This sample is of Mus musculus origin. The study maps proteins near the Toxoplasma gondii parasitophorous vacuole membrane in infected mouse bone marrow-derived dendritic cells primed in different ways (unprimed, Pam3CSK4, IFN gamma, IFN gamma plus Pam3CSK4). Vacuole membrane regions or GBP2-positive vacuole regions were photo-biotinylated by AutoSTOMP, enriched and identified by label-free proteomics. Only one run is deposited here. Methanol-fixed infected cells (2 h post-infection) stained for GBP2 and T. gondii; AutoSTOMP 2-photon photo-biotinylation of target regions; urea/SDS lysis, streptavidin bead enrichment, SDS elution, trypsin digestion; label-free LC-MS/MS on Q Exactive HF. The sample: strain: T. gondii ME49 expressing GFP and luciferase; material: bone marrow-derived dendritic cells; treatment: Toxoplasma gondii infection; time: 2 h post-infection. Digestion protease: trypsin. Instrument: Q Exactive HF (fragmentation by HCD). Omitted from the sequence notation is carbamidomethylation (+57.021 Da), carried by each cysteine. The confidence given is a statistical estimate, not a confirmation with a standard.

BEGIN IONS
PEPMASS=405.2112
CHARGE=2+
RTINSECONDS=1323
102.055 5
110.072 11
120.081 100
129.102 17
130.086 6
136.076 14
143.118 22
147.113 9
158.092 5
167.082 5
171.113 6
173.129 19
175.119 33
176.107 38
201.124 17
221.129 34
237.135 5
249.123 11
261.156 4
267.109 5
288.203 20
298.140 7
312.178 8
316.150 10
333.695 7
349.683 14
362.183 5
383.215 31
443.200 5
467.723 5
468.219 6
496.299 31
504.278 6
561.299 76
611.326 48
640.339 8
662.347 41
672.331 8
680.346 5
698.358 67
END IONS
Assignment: FTGSEIR (0.99)
Modifications: none; Formula: C35H56N10O12; Calculated monoisotopic mass: 808.4079 Da; Mass error: -0.1 ppm; Matched intensity: 43%; Backbone bonds with an ion: 5 of 6; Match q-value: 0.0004; Precursor neutral mass: 808.408 Da; Order not fixed by the main ion series: S4-E5
Explained peaks: {"imm. F": 120.08, "y5": 561.30, "y6": 662.35, "a2": 221.13, "y1": 175.12, "y2": 288.20, "b2": 249.12, "y4": 504.28, "imm. E": 102.06, "y1-NH3": 158.09}